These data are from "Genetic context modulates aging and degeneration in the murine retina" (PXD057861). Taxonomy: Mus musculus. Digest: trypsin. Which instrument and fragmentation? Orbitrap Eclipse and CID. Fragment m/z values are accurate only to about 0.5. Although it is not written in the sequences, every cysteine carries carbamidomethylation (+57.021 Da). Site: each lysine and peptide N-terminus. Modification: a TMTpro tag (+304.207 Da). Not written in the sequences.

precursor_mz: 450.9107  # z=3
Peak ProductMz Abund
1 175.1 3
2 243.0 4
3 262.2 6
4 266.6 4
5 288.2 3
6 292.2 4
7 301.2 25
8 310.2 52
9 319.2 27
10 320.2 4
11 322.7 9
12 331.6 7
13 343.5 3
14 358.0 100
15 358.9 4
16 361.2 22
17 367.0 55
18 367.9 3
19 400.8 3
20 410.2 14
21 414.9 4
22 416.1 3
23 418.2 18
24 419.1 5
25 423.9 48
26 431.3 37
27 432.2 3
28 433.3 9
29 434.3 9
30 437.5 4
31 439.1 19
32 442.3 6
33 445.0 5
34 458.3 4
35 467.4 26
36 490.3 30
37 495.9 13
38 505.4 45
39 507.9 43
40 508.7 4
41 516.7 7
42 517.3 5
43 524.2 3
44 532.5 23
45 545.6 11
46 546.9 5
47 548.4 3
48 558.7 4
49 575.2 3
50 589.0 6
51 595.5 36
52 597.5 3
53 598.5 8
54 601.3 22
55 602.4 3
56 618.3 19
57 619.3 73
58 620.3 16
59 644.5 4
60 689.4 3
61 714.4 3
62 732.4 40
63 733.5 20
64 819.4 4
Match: QVSIEEGER [confident]
Mods: only the fixed ones
Precursor error: -0.6 ppm
Bonds covered: 7 of 8
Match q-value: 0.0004
Taxon: Mus musculus
Precursor neutral mass: 1349.710 Da
What each peak is:
mz,ion
358.0,b4-18^2 or y6-18^2
619.3,y5 or b3
367.0,b4^2 or y6^2
310.2,y5^2
732.4,y6
431.3,b5^2
490.3,y4
532.5,b2
601.3,b3-18 or y5-18
361.2,y3
733.5,y6+i
410.2,y7^2
495.9,b6^2
433.3,b1
819.4,y7
175.1,y1